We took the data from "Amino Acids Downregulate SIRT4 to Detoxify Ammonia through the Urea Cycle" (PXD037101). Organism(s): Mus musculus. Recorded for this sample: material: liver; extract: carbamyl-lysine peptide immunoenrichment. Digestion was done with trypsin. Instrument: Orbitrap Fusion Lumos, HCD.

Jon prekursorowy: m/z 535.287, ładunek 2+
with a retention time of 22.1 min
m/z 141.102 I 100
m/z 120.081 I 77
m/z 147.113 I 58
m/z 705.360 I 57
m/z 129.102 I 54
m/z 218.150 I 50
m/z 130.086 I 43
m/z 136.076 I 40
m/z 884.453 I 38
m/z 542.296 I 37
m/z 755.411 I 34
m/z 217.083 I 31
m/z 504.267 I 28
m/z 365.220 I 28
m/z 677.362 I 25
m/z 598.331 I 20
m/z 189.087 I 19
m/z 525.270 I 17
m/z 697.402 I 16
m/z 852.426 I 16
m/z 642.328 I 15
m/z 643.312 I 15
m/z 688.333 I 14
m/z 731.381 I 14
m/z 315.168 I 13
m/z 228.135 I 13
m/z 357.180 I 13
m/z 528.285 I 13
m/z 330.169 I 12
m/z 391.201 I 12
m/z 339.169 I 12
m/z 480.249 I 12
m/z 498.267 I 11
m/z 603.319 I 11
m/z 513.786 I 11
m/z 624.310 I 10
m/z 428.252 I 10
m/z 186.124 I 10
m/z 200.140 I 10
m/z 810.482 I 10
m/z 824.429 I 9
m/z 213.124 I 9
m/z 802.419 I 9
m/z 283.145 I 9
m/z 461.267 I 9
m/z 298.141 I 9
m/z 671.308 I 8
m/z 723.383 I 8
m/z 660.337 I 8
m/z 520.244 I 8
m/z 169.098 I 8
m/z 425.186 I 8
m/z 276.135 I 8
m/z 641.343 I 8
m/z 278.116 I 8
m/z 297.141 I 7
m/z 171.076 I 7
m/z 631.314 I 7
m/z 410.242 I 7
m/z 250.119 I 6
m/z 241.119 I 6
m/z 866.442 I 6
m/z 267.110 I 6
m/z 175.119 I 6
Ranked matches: {"K[Carbamidomethyl]ELNYFAK": 0.75, "[Carbamidomethyl]-KELNYFAK": 0.15}
From protein: Phosphoglycerate kinase 1 (Pgk1, P09411); Position in protein: 192-199; Taxon: Mus musculus
Peaks accounted for (best match):
m/z 141.102 I 100 <unassigned>
m/z 120.081 I 77 <imm F>
m/z 147.113 I 58 <y1>
m/z 705.360 I 57 <b5>
m/z 129.102 I 54 <y1-18>
m/z 218.150 I 50 <y2>
m/z 130.086 I 43 <y1-17>
m/z 136.076 I 40 <imm Y>
m/z 884.453 I 38 <y7>
m/z 542.296 I 37 <b4>
m/z 755.411 I 34 <y6>
m/z 217.083 I 31 <unassigned>
m/z 504.267 I 28 <unassigned>
m/z 365.220 I 28 <y3>
m/z 677.362 I 25 <a5>
m/z 598.331 I 20 <unassigned>
m/z 189.087 I 19 <unassigned>
m/z 525.270 I 17 <b4-17>
m/z 697.402 I 16 <unassigned>
m/z 852.426 I 16 <b6>
m/z 642.328 I 15 <y5>
m/z 643.312 I 15 <unassigned>
m/z 688.333 I 14 <b5-17>
m/z 731.381 I 14 <unassigned>
m/z 315.168 I 13 <b2>
m/z 228.135 I 13 <int LN>
m/z 357.180 I 13 <int ELN>
m/z 528.285 I 13 <y4>
m/z 330.169 I 12 <unassigned>
m/z 391.201 I 12 <int LNY>
m/z 339.169 I 12 <int ELN-18>
m/z 480.249 I 12 <unassigned>
m/z 498.267 I 11 <unassigned>
m/z 603.319 I 11 <unassigned>
m/z 513.786 I 11 <unassigned>
m/z 624.310 I 10 <unassigned>
m/z 428.252 I 10 <b3>
m/z 186.124 I 10 <unassigned>
m/z 200.140 I 10 <y2-18>
m/z 810.482 I 10 <unassigned>
m/z 824.429 I 9 <a6>
m/z 213.124 I 9 <unassigned>
m/z 802.419 I 9 <unassigned>
m/z 283.145 I 9 <unassigned>
m/z 461.267 I 9 <unassigned>
m/z 298.141 I 9 <b2-17>
m/z 671.308 I 8 <unassigned>
m/z 723.383 I 8 <unassigned>
m/z 660.337 I 8 <unassigned>
m/z 520.244 I 8 <int ELNY>
m/z 169.098 I 8 <unassigned>
m/z 425.186 I 8 <int NYF>
m/z 276.135 I 8 <unassigned>
m/z 641.343 I 8 <unassigned>
m/z 278.116 I 8 <int NY>
m/z 297.141 I 7 <unassigned>
m/z 171.076 I 7 <unassigned>
m/z 631.314 I 7 <unassigned>
m/z 410.242 I 7 <b3-18>
m/z 250.119 I 6 <int NY-28>
m/z 241.119 I 6 <unassigned>
m/z 866.442 I 6 <y7-18>
m/z 267.110 I 6 <unassigned>
m/z 175.119 I 6 <unassigned>